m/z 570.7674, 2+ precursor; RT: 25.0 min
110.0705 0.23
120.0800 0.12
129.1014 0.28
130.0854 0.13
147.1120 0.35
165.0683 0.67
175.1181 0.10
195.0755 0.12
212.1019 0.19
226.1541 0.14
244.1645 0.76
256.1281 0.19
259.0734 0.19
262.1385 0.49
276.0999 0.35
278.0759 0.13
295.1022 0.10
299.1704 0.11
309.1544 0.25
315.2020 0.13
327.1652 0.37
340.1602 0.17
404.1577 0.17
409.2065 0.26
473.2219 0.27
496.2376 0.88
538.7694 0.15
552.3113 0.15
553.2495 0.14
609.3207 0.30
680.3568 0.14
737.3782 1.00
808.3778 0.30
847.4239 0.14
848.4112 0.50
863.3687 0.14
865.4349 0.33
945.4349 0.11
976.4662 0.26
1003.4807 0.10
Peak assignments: 147.1120 y1; 262.1385 y2; 409.2065 y3; 496.2376 y4; 609.3207 y5; 680.3568 y6; 737.3782 y7; 865.4349 y8; 276.0999 b2; 404.1577 b3; 129.1014 y1-H2O; 130.0854 y1-NH3; 847.4239 y8-H2O; 848.4112 y8-NH3; 976.4662 y9-NH3; 212.1019 b2-CH4SO; 259.0734 b2-NH3; 340.1602 b3-CH4SO; 538.7694 precursor-CH4SO^2+; 120.0800 imm. F
Possible sequences:
1. M(ox)QQGAISFDK, probability 0.99
Modifications: oxidation on M1
Theoretical neutral mass: 1139.5281 Da
Mass error: -6.9 ppm
Intensity explained: 59%
Source protein: Ribonuclease R (rnr, A5FL71)
Location: 430-439
Species: Flavobacterium johnsoniae

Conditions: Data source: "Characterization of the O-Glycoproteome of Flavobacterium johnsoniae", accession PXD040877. The sample derives from Flavobacterium johnsoniae UW101. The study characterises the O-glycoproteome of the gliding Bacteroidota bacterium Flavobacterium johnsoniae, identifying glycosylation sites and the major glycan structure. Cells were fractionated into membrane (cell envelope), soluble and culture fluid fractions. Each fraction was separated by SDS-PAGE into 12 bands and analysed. Digest: trypsin. MS/MS acquired on Orbitrap Fusion Lumos.